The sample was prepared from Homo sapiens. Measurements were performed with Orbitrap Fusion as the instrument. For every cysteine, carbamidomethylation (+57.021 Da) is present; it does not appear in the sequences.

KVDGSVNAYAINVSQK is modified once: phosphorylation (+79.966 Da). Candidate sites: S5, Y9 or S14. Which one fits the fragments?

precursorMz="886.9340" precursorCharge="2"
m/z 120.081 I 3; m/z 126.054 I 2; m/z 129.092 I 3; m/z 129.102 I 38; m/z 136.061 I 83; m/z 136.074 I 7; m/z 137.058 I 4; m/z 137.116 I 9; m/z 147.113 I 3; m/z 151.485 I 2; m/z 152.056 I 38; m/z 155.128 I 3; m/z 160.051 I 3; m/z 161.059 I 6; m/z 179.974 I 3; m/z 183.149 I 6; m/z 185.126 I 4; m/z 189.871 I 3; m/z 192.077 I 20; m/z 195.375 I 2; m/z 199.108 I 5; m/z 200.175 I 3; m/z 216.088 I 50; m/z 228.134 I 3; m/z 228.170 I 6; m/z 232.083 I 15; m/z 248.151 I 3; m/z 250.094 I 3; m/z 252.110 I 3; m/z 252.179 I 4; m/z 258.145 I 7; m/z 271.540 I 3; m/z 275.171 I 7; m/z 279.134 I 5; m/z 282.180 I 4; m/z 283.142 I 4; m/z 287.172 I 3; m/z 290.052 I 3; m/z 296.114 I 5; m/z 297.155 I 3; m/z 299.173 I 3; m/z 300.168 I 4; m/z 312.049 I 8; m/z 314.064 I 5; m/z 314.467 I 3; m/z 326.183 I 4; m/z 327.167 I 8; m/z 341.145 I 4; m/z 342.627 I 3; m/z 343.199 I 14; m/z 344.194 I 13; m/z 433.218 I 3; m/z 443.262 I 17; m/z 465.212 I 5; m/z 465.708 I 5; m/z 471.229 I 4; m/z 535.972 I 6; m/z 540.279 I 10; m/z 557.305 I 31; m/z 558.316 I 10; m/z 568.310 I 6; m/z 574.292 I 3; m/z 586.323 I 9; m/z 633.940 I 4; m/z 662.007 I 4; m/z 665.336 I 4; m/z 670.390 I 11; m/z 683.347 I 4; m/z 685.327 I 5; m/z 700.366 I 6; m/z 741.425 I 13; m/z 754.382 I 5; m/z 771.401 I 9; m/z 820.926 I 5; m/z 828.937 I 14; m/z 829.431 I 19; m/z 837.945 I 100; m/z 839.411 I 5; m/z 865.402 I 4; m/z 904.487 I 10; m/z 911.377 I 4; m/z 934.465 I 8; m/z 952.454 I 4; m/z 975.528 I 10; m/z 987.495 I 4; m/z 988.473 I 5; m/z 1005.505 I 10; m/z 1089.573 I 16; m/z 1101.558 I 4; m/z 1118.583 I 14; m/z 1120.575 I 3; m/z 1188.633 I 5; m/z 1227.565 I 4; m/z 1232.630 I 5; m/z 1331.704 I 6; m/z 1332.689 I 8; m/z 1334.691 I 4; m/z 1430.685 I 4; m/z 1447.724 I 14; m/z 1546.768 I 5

When tested against b9 at 934.465, b10 at 1005.505 and b11 at 1118.583, the placement at S14 holds and the placement at Y9 does not. Agreement with b6 at 586.323, b10 at 1005.505 and b11 at 1118.583 is found for S14 but not for S5. It sits on S14: KVDGSVNAYAINVS(ph)QK.

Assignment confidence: 99%
Assigned peaks:
129.102 → y1-H2O
136.074 → Imm-Y
147.113 → y1
185.126 → internal-AI
200.175 → a2
228.134 → internal-IN
228.170 → b2
258.145 → y2-NH3
275.171 → y2
299.173 → internal-AIN
343.199 → b3
344.194 → y3-H3PO4
443.262 → y4-H3PO4
557.305 → y5-H3PO4
558.316 → y5-H3PO4 isotope
568.310 → b6-H2O
586.323 → b6
670.390 → y6-H3PO4
683.347 → b7-NH3
700.366 → b7
741.425 → y7-H3PO4
754.382 → b8-NH3
771.401 → b8
837.945 → precursor-H3PO4++
839.411 → y7
904.487 → y8-H3PO4
934.465 → b9
975.528 → y9-H3PO4
987.495 → b10-H2O
988.473 → b10-NH3
1005.505 → b10
1089.573 → y10-H3PO4
1101.558 → b11-NH3
1118.583 → b11
1188.633 → y11-H3PO4
1232.630 → b12
1331.704 → b13
1332.689 → y13-H3PO4
1430.685 → y13
1447.724 → y14-H3PO4